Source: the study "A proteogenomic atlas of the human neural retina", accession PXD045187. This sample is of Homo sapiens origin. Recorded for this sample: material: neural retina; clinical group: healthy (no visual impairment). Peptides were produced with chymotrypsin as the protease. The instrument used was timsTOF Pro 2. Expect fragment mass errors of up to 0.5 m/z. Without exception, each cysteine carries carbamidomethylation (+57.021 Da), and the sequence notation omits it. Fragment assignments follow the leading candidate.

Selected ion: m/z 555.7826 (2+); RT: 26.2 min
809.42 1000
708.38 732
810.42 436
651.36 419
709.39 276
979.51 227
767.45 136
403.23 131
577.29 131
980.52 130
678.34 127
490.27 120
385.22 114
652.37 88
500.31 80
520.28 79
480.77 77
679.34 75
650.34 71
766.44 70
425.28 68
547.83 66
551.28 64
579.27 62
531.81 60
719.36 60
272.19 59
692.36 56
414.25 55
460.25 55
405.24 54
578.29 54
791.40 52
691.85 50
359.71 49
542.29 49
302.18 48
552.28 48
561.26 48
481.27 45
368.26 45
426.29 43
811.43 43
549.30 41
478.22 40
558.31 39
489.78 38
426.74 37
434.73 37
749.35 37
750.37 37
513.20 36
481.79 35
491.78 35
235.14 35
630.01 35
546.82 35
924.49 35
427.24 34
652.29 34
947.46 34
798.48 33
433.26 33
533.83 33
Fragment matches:
368.26 y3
425.28 y4
651.36 y6
708.38 y7
809.42 y8
302.18 b3
403.23 b4
460.25 b5
791.40 y8-H2O
385.22 b4-H2O
490.27 y10++ or b10++
979.51 y10 or b10
652.29 y6 M+1
709.39 y7 M+1
810.42 y8 M+1
Leading candidate: MGITGPEGHVL
Match probability: 0.99
Next best: none
Modified residues: none
Molecular formula: C48H79N13O15S
Calculated mass: 1109.5539 Da
Precursor error: -3.0 ppm
Share of listed intensity explained: 58%
Bonds covered: 5 of 10
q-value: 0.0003
Protein: Dihydropyrimidinase-related protein 3 (DPYSL3, Q14195)
Location: 215-225
Taxon: Homo sapiens
Residues the ladder does not order: M1-I3, P6-E7, H9-L11